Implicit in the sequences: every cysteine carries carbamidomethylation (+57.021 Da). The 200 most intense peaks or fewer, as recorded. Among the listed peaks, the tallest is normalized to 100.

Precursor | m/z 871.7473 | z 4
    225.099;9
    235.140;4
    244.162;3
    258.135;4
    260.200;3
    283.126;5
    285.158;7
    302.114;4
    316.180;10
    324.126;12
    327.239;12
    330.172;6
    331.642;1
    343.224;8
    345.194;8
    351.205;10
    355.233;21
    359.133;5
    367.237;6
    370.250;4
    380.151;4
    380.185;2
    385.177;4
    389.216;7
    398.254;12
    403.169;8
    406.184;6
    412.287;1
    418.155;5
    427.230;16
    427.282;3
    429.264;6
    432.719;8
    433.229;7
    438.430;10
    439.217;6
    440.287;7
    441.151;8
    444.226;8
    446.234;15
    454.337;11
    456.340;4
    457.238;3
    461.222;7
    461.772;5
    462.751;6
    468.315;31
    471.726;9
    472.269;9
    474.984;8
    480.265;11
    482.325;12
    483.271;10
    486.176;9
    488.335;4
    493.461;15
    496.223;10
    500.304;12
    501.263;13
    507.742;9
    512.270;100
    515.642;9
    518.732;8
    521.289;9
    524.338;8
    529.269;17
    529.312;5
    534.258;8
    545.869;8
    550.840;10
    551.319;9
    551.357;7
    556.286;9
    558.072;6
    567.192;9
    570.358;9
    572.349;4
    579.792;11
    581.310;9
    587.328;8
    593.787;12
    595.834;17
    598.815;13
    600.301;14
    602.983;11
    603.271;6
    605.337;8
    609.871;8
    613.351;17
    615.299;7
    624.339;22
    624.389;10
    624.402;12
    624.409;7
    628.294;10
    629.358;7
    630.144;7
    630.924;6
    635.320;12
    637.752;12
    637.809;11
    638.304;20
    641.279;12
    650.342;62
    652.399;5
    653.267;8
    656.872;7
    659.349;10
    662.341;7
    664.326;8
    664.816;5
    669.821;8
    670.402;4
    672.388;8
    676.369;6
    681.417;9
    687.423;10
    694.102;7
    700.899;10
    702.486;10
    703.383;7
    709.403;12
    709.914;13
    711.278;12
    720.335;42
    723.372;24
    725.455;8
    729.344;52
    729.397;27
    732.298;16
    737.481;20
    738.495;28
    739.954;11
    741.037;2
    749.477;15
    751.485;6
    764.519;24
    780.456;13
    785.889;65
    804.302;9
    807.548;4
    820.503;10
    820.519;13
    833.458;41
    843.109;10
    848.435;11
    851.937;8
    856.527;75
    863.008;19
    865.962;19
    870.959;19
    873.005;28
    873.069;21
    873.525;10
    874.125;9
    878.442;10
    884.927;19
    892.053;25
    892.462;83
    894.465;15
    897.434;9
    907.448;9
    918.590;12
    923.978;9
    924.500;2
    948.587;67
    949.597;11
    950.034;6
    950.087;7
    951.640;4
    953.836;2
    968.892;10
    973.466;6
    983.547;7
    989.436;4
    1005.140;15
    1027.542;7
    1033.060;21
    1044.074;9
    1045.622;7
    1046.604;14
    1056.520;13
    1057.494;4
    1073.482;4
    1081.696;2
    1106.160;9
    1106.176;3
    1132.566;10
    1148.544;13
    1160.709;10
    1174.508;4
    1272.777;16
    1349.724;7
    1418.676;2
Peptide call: none found
Neutral mass: 3482.960 Da

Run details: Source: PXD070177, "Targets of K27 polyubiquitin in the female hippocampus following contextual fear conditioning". The material is from Rattus norvegicus. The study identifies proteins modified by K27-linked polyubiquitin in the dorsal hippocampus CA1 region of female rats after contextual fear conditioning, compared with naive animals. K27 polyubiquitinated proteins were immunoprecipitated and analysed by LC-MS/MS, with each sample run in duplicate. Proteolytic enzyme: trypsin. The spectra were recorded on Bruker Daltonics timsTOF series.